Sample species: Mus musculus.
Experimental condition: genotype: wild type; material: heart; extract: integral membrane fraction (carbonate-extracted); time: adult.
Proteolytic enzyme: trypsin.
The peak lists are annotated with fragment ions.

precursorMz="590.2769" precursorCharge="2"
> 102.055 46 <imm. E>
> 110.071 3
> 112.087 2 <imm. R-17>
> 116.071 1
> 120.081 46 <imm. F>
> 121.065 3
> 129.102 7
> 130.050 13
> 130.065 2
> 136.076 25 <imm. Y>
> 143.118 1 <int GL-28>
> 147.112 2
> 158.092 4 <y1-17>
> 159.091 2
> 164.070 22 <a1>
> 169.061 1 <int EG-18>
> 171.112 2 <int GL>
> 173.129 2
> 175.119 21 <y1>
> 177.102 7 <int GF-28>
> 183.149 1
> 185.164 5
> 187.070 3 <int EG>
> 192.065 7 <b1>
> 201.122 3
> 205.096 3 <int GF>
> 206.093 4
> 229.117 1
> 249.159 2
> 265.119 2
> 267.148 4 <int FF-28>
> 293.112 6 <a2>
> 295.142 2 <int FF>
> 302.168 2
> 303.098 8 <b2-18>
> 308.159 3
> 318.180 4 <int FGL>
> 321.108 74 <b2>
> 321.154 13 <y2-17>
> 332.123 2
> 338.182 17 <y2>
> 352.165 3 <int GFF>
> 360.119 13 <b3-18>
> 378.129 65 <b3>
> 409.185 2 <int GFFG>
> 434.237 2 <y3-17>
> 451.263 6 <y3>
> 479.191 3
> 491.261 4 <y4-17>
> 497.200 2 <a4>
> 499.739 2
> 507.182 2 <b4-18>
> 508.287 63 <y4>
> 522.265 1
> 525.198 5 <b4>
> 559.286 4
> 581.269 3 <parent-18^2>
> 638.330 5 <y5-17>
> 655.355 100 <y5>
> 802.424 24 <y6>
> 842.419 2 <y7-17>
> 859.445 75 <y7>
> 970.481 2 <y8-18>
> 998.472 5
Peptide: (fo)-YEGFFGLYR
Estimated confidence: fairly high
Calculated monoisotopic mass: 1178.5397 Da; Mass error: -0.3 ppm; Backbone bonds with an ion: 8 of 8; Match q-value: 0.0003; Stretches of unproven order: none